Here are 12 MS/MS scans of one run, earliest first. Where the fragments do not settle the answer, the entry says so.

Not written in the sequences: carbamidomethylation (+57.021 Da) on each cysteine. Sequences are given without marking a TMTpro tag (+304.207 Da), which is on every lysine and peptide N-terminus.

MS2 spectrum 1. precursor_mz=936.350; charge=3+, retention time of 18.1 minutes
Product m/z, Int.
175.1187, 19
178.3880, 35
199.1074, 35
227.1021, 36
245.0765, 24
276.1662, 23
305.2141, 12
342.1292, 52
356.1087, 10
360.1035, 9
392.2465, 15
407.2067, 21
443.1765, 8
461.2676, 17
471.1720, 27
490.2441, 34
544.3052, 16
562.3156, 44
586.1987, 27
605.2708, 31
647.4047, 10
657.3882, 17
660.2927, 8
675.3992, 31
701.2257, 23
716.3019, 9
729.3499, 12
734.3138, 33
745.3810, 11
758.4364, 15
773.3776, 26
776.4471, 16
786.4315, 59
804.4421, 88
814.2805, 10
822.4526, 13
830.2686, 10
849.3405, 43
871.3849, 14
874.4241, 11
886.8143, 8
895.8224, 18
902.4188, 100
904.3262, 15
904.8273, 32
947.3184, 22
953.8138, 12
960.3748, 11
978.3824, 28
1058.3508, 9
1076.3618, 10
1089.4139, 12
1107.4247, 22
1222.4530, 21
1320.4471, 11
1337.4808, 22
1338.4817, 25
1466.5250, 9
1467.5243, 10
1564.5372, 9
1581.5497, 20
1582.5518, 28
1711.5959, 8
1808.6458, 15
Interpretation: SS(ph)TLEPEDEDDEEDEDT(ph)MTR, moderate or SST(ph)LEPEDEDDEEDEDT(ph)MTR, very weak
The site of the modification is ambiguous.
Fragment annotation, taking the likeliest candidate:
902.4188	b5
804.4421	b5-H3PO4
342.1292	internal PED
562.3156	b3-H3PO4
849.3405	y7-H3PO4
227.1021	internal EP
199.1074	internal EP-CO
490.2441	y4-H3PO4
734.3138	y6-H3PO4
904.8273	y15-H3PO4++ isotope
675.3992	b4-H3PO4
605.2708	y5-H3PO4
1582.5518	y13-H3PO4 isotope
978.3824	y8-H3PO4
586.1987	internal PEDED
471.1720	internal EPED
773.3776	b4
1338.4817	y11-H3PO4 isotope
245.0765	internal ED
701.2257	internal PEDEDD
276.1662	y2
1337.4808	y11-H3PO4
947.3184	y7
1107.4247	y9-H3PO4
407.2067	y3
1222.4530	y10-H3PO4
1581.5497	y13-H3PO4
175.1187	y1
461.2676	b2-H3PO4
904.3262	y15-H3PO4++
392.2465	b1
305.2141	whole tag
874.4241	a5
745.3810	a4
1076.3618	y8
1467.5243	y12-H3PO4 isotope
814.2805	y6-H2O
360.1035	internal DED
1058.3508	y8-H2O
1466.5250	y12-H3PO4
660.2927	b3

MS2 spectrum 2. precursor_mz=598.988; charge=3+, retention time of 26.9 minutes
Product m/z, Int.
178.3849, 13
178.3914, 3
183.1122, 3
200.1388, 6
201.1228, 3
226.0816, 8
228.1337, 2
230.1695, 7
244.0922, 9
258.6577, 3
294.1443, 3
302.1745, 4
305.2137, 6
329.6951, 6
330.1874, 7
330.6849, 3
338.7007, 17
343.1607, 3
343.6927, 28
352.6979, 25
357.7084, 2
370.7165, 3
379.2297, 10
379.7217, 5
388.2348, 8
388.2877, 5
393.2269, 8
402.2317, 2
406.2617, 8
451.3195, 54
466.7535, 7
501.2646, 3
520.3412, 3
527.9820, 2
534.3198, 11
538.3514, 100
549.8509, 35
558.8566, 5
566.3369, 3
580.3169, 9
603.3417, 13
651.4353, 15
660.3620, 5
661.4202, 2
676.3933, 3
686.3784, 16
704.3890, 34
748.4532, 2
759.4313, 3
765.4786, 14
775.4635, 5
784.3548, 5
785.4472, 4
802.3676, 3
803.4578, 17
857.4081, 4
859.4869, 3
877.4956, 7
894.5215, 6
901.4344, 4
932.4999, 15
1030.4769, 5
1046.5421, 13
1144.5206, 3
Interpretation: TQS(ph)TVENLSK, strong
Modifications: phosphorylation on S3
Chemical formula: C61[13C]14H130N15[15N]4O28P
Fragment annotation:
538.3514	y2
451.3195	y1
704.3890	b4-H3PO4
803.4578	b5-H3PO4
651.4353	y3
932.4999	b6-H3PO4
765.4786	y4
1046.5421	b7-H3PO4
603.3417	b3-H3PO4
534.3198	b2
244.0922	internal EN
406.2617	b1
226.0816	internal EN-H2O
877.4956	y5-NH3
894.5215	y5
200.1388	internal NL-CO
305.2137	whole tag
1030.4769	b6
784.3548	b4-H2O
901.4344	b5
1144.5206	b7
802.3676	b4
183.1122	internal TV-H2O
520.3412	y2-H2O
201.1228	internal TV
343.1607	internal VEN
228.1337	internal NL
748.4532	y4-NH3

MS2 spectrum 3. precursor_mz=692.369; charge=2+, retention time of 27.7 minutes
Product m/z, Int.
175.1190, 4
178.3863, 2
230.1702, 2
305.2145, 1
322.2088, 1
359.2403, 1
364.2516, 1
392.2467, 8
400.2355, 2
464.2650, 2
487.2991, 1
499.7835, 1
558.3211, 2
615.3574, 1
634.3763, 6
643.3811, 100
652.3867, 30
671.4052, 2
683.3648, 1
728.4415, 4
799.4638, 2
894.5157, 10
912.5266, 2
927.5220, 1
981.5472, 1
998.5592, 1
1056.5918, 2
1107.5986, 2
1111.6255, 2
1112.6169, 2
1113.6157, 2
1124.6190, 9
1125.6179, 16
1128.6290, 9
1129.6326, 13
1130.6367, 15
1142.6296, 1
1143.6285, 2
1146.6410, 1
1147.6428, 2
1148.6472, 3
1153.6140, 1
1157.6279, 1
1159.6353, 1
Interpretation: SPS(ph)LQQALR, weak or S(ph)PSLQQALR, weak
The site of the modification is ambiguous.
Fragment annotation, taking the likeliest candidate:
643.3811	prec-H3PO4++
894.5157	y8-H3PO4
392.2467	b1
175.1190	y1
728.4415	y6
558.3211	b3-H3PO4
799.4638	b5-H3PO4
671.4052	b4-H3PO4
305.2145	whole tag
998.5592	b7-H3PO4
683.3648	prec-H2O++
487.2991	y4
364.2516	a1
927.5220	b6-H3PO4
615.3574	y5
359.2403	y3

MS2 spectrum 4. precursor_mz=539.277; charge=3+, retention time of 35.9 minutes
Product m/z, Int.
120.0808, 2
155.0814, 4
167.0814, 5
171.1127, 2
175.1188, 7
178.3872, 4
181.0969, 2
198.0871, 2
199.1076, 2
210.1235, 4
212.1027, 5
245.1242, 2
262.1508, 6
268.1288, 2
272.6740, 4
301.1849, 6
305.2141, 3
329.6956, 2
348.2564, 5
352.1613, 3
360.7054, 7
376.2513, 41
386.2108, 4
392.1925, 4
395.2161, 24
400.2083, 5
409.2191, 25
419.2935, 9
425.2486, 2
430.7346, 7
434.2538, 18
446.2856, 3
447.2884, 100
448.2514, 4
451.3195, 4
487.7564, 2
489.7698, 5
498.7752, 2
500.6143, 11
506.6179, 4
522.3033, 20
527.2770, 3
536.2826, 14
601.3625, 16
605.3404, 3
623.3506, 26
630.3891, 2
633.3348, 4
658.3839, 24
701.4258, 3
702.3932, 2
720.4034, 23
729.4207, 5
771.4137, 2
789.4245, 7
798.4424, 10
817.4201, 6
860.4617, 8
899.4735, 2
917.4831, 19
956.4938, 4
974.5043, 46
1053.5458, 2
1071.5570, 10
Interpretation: AAPGGAS(ph)PTIFSR, very strong
Modifications: phosphorylation on S7
Chemical formula: C62[13C]7H112N17[15N]2O23P
Fragment annotation:
447.2884	b2
974.5043	y10-H3PO4
376.2513	b1
623.3506	y5
409.2191	y3
395.2161	y7-H3PO4++
658.3839	b5
720.4034	y6
522.3033	y4
917.4831	y9-H3PO4
601.3625	b4
536.2826	y11-H3PO4++
798.4424	b7-H3PO4
1071.5570	y11-H3PO4
419.2935	a2
860.4617	y8-H3PO4
430.7346	y8-H3PO4++
175.1188	y1
789.4245	y7-H3PO4
360.7054	y6++
262.1508	y2
729.4207	b6
348.2564	a1
212.1027	internal PGG
155.0814	internal PG
506.6179	prec-H3PO4+++
392.1925	y3-NH3
305.2141	whole tag
605.3404	y5-H2O
701.4258	a6
630.3891	a5
245.1242	y2-NH3
702.3932	y6-H2O
120.0808	immonium F
171.1127	internal PT-CO
487.7564	y10-H3PO4++
181.0969	internal PT-H2O
199.1076	internal PT

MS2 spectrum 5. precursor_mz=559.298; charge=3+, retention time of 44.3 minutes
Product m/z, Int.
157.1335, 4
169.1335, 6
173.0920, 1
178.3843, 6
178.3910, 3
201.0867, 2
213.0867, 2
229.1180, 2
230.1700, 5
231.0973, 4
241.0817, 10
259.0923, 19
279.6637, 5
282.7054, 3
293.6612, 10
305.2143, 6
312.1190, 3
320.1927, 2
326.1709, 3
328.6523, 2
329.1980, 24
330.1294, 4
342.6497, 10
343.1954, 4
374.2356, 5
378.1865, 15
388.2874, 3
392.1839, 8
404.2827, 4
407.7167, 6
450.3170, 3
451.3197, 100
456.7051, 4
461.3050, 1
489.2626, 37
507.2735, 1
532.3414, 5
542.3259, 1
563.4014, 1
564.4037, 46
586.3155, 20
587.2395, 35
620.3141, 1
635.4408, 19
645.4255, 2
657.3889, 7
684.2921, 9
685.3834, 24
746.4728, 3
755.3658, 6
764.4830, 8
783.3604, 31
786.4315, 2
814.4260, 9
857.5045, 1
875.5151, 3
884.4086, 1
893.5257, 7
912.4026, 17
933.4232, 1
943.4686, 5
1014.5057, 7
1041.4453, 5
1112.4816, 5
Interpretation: S(ph)DPVEEAIK, very strong
Modifications: phosphorylation on S1
Chemical formula: C58[13C]14H121N12[15N]4O26P
Fragment annotation:
451.3197	y1
564.4037	y2
489.2626	b2-H3PO4
587.2395	b2
783.3604	b4
685.3834	b4-H3PO4
586.3155	b3-H3PO4
635.4408	y3
259.0923	internal EE
912.4026	b5
241.0817	internal EE-H2O
684.2921	b3
814.4260	b5-H3PO4
764.4830	y4
1014.5057	b7-H3PO4
893.5257	y5
755.3658	a4
305.2143	whole tag
943.4686	b6-H3PO4
1041.4453	b6
1112.4816	b7
374.2356	y4-NH3++
330.1294	internal EEA
231.0973	internal EE-CO
312.1190	internal EEA-H2O
875.5151	y5-H2O
326.1709	internal PVE
282.7054	y2++
746.4728	y4-H2O
201.0867	internal EA
229.1180	internal VE
213.0867	internal DP
884.4086	a5
173.0920	internal EA-CO

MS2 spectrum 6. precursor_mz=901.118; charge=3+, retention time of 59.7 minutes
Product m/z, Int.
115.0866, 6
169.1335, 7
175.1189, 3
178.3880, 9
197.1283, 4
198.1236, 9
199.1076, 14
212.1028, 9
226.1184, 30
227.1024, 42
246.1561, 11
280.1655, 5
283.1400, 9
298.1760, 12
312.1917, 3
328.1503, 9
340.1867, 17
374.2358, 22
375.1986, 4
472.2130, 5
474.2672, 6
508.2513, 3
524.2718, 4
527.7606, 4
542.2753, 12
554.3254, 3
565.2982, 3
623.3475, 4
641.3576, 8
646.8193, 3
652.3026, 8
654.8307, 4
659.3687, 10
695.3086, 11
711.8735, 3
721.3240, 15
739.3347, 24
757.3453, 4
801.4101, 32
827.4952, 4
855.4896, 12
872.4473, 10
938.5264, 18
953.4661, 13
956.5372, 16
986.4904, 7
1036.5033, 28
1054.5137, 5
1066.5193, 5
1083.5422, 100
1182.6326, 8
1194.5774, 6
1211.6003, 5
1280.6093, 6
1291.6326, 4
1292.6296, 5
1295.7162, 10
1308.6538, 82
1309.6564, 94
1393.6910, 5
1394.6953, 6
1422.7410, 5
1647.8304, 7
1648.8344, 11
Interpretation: S(ph)PTSPVTPELPQPNAPTEVEAR, very strong
Modifications: phosphorylation on S1
Chemical formula: C108[13C]7H187N28[15N]2O42P
Fragment annotation:
1083.5422	y10
1309.6564	y12 isotope
1308.6538	y12
227.1024	internal PE
801.4101	y7
226.1184	internal PQ
1036.5033	b7-H2O
739.3347	b4-H2O
340.1867	internal PEL
956.5372	b7-H3PO4
199.1076	internal PT
953.4661	b6
855.4896	b6-H3PO4
298.1760	internal PVT
542.2753	y10++
1648.8344	y15 isotope
246.1561	y2
872.4473	y8
659.3687	b4-H3PO4
1295.7162	b10-H3PO4
283.1400	internal PNA
328.1503	internal TPE
198.1236	internal PQ-CO
212.1028	internal PN
1182.6326	b9-H3PO4
652.3026	b3-H2O
986.4904	y9
1647.8304	y15
169.1335	internal PV-CO
1394.6953	b10 isotope
1280.6093	b9
474.2672	y4
1194.5774	y11-NH3
280.1655	internal PVT-H2O
472.2130	b1
1211.6003	y11
1393.6910	b10
1292.6296	y12-NH3 isotope
1066.5193	y10-NH3
1054.5137	b7
1291.6326	y12-NH3
654.8307	y12++
757.3453	b4
375.1986	y3
197.1283	internal PV
524.2718	internal PVTPE
508.2513	internal PQPNA
565.2982	internal PELPQ
175.1189	y1

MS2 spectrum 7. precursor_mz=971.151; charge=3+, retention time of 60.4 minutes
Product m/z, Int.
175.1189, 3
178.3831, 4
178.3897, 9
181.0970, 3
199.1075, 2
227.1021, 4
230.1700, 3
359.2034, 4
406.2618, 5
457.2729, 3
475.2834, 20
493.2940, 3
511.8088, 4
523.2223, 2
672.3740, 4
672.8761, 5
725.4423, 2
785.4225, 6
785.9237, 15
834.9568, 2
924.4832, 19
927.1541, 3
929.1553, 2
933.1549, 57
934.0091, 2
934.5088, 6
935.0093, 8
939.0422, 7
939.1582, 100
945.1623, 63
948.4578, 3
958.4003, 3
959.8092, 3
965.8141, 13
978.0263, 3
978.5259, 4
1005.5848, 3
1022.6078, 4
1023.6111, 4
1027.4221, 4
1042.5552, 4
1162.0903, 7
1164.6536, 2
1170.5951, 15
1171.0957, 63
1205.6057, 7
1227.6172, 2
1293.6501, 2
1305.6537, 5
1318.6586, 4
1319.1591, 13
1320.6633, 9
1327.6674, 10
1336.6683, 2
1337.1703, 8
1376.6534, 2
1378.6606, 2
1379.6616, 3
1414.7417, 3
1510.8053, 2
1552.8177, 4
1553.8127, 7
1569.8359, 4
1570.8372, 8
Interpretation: TS(ph)PCQSPTVPEYSAPSLPIRPSR, moderate or TSPCQS(ph)PTVPEYSAPSLPIRPSR, very weak
The site of the modification is ambiguous.
Fragment annotation, taking the likeliest candidate:
475.2834	b2-H3PO4
1570.8372	y14 isotope
1553.8127	y14-NH3 isotope
785.4225	y14++
672.8761	y12++ isotope
406.2618	b1
1552.8177	y14-NH3
1023.6111	y9 isotope
1022.6078	y9
1569.8359	y14
359.2034	y3
1027.4221	b6-H2O
672.3740	y12++
511.8088	y9++
1005.5848	y9-NH3
175.1189	y1
958.4003	b5
725.4423	y6
834.9568	y15++
934.0091	y17++

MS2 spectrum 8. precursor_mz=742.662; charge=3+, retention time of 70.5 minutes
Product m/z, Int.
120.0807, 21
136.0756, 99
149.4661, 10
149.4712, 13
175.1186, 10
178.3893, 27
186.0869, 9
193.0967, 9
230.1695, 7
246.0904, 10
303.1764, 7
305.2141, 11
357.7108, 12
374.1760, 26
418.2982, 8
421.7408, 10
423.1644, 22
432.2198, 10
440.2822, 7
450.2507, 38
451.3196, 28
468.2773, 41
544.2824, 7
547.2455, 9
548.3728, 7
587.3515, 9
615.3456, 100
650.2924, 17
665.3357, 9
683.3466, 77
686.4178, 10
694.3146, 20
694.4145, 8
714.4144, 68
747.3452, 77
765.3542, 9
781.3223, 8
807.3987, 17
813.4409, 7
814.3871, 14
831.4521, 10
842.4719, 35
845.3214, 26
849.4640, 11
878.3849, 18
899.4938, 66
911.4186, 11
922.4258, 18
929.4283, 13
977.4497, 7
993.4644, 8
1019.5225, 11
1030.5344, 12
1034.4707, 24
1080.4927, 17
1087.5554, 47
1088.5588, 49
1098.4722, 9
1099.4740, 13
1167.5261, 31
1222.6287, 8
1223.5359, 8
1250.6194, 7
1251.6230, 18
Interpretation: YFVQGMGYMPSAS(ph)M(ox)TR, weak or YFVQGMGYMPS(ph)ASM(ox)TR, very weak or YFVQGMGYMPSASM(ox)T(ph)R, very weak
The site of the modification is ambiguous.
Fragment annotation, taking the likeliest candidate:
615.3456	b2
136.0756	immonium Y
747.3452	y7-H3PO4
714.4144	b3
899.4938	b5
1088.5588	b7 isotope
1087.5554	b7
468.2773	b1
842.4719	b4
845.3214	y7
374.1760	y7-H3PO4++
423.1644	y7++
120.0807	immonium F
878.3849	y8-H3PO4
650.2924	y6-H3PO4
1030.5344	b6
305.2141	whole tag
246.0904	internal GMG
432.2198	internal FVQG
175.1186	y1
686.4178	a3
186.0869	internal QG
587.3515	a2
1098.4722	y10-H3PO4
781.3223	y7-CH4SO
1222.6287	a8
1250.6194	b8
440.2822	a1

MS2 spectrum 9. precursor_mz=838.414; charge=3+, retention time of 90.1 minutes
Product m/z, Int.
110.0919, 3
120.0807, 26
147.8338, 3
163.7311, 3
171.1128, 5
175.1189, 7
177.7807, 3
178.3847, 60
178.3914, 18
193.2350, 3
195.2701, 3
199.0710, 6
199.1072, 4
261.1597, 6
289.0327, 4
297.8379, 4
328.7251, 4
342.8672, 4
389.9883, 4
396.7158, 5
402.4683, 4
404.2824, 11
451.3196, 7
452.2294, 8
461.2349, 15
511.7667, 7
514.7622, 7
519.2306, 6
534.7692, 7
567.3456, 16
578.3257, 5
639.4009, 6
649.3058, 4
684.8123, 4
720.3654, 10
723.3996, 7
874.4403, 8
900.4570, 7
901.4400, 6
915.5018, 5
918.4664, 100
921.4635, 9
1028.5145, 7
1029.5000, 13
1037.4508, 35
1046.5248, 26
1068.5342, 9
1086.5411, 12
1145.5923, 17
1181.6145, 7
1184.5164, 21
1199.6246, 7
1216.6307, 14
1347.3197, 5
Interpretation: VYSS(ph)SEFLAVQPTPTFAER, weak or VYS(ph)SSEFLAVQPTPTFAER, very weak or VYSSS(ph)EFLAVQPTPTFAER, very weak
The site of the modification is ambiguous.
Fragment annotation, taking the likeliest candidate:
918.4664	y8
1037.4508	b6
120.0807	immonium F
1046.5248	y9
1184.5164	b7
1145.5923	y10
567.3456	b2
461.2349	internal EFLA
1216.6307	y11
1029.5000	y9-NH3
1086.5411	b7-H3PO4
404.2824	b1
720.3654	y6
723.3996	b4-H3PO4
900.4570	y8-H2O
175.1189	y1
1028.5145	y9-H2O
1199.6246	b8-H3PO4
514.7622	y9-H2O++
261.1597	internal FL
901.4400	y8-NH3
171.1128	internal AV
199.1072	internal PT

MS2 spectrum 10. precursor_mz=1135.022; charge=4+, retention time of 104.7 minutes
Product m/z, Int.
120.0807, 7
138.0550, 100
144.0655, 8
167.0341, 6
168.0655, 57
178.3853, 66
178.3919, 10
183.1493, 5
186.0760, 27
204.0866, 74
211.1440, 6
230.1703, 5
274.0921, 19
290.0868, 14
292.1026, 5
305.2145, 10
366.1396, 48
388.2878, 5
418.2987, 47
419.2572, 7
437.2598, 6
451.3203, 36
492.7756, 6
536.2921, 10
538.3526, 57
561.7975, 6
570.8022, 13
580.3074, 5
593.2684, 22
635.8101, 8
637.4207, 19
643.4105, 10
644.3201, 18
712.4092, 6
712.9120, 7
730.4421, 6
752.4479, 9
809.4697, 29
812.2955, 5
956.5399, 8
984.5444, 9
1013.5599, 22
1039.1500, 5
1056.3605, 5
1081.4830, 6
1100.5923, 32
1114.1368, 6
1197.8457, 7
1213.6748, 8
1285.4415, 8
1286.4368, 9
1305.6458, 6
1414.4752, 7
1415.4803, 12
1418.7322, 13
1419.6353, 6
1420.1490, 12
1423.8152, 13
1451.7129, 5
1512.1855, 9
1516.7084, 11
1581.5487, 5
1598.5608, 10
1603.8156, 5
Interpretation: LPQSGS(ph)QSSM(ox)IPSPPEDDEEEDNDEPLLSGFGDVSK, moderate or LPQS(ph)GSQSSM(ox)IPSPPEDDEEEDNDEPLLSGFGDVSK, very weak or LPQSGSQS(ph)SM(ox)IPSPPEDDEEEDNDEPLLSGFGDVSK, very weak
The site of the modification is ambiguous.
Fragment annotation, taking the likeliest candidate:
538.3526	y2
418.2987	b1
451.3203	y1
1100.5923	y8
809.4697	y5
1013.5599	y7
637.4207	y3
1418.7322	b11-H3PO4
1423.8152	y11
1516.7084	b11
643.4105	b3
305.2145	whole tag
984.5444	b7-H3PO4
752.4479	y4
1213.6748	y9
956.5399	y6
712.9120	y11++ isotope
120.0807	immonium F
712.4092	y11++
730.4421	b4
1305.6458	b10-H3PO4

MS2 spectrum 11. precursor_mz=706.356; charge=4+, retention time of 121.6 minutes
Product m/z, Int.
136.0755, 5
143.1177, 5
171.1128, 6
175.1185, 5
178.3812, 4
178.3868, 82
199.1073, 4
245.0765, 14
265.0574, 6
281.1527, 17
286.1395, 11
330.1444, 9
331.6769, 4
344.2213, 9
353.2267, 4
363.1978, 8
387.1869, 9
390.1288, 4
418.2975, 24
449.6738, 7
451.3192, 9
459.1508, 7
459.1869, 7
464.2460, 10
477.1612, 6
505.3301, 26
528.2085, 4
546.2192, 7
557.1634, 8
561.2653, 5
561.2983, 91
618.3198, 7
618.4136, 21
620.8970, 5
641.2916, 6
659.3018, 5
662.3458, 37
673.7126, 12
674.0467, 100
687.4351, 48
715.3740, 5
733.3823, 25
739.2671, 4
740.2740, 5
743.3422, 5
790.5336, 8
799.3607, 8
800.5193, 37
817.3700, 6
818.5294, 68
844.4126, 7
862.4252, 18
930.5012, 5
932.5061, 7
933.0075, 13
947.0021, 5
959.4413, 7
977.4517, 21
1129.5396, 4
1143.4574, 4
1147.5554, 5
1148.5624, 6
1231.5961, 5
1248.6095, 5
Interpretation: LSISLPS(ph)YESLTGLDEATPTSTR, weak or LSISLPSYES(ph)LTGLDEATPTSTR, very weak or LSISLPSY(ph)ESLTGLDEATPTSTR, very weak or LSIS(ph)LPSYESLTGLDEATPTSTR, very weak
The site of the modification is ambiguous.
Fragment annotation, taking the likeliest candidate:
561.2983	y5
818.5294	b5
687.4351	b4-H2O
662.3458	y6
800.5193	b5-H2O
505.3301	b2
733.3823	y7
418.2975	b1
618.4136	b3
977.4517	y9
862.4252	y8
281.1527	y5++
245.0765	internal DE
286.1395	internal GLD
464.2460	y4
387.1869	internal TGLD
790.5336	a5
363.1978	y3
557.1634	internal PS(ph)YE
844.4126	y8-H2O
959.4413	y9-H2O
1148.5624	y11 isotope
265.0574	internal PS(ph)
171.1128	internal GL
715.3740	y7-H2O
1147.5554	y11
175.1185	y1
1248.6095	y12
143.1177	internal GL-CO
136.0755	immonium Y
199.1073	internal TP
1129.5396	y11-H2O
331.6769	y6++

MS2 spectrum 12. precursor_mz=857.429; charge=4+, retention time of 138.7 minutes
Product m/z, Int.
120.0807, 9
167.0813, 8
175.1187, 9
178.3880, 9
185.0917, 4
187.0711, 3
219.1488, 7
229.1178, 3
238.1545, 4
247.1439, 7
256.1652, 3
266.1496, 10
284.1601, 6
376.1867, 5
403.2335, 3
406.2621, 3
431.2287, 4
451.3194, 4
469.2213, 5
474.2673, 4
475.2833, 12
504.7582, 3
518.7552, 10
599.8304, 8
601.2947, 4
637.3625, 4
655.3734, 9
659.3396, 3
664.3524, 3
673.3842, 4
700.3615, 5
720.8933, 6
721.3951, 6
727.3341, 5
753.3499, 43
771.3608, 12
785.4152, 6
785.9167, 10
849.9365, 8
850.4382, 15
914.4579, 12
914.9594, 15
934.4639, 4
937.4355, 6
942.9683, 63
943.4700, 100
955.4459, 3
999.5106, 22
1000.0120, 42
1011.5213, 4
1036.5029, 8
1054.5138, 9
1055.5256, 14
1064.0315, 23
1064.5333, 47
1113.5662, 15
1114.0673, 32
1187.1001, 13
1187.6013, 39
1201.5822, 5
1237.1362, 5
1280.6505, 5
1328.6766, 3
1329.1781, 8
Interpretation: TS(ph)PTPSVFVELGEEELEAVTARPEAVER, very strong
Modifications: phosphorylation on S2
Chemical formula: C140[13C]7H238N35[15N]2O54P
Fragment annotation:
943.4700	y17++ isotope
942.9683	y17++
1064.5333	y19++ isotope
753.3499	b4-H2O
1000.0120	y18++ isotope
1114.0673	y20++ isotope
1064.0315	y19++
999.5106	y18++
914.9594	y16++ isotope
850.4382	y15++ isotope
1113.5662	y20++
1055.5256	y19-NH3++
1187.1001	y21++
475.2833	b2-H3PO4
914.4579	y16++
771.3608	b4
266.1496	internal PSV-H2O
785.9167	y14++ isotope
120.0807	immonium F
1054.5138	b7
175.1187	y1
849.9365	y15++
1329.1781	y24++ isotope
1036.5029	b7-H2O
599.8304	y11++
167.0813	internal PS-H2O
219.1488	internal VF-CO
247.1439	internal VF
937.4355	b6-H2O
721.3951	y13++ isotope
284.1601	internal PSV
785.4152	y14++
720.8933	y13++
1201.5822	b8
700.3615	y6
376.1867	internal FVE
185.0917	internal PS
431.2287	internal PSVF
934.4639	y17-NH3++
673.3842	b4-H3PO4
1011.5213	y9-NH3
474.2673	y4
664.3524	y12++
1328.6766	y24++
403.2335	y3
229.1178	internal VE
955.4459	b6
659.3396	internal PSVFVE
406.2621	b1
187.0711	internal GE

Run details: Sample: Mus musculus. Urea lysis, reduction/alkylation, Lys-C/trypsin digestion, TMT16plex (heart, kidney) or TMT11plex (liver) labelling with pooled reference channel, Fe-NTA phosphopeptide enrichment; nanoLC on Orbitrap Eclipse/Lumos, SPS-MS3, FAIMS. Digestion protease: trypsin. Peptide fragmentation: HCD.